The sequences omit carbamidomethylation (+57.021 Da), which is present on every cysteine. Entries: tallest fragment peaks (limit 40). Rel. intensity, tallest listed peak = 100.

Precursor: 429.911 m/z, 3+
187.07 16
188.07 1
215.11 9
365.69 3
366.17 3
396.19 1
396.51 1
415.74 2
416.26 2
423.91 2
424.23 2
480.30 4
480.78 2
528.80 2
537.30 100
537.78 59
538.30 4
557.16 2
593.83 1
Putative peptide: TLNEVPGRFVR
Estimated confidence: 99%
Close rivals: n/a
Mods: none
Bond coverage: 3 of 10
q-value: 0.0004
Fragment assignments: 537.30 is y9++ | 187.07 is a2 | 215.11 is b2 | 480.30 is y8++ | 366.17 is y6++

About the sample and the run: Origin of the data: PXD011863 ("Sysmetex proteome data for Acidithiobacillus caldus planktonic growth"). The sample is from Acidithiobacillus caldus. Conditions of this sample: material: planktonic cells. The digesting enzyme was trypsin. Instrument = LTQ Orbitrap Elite. Fragments were measured at unit resolution, so match them within 0.5 m/z.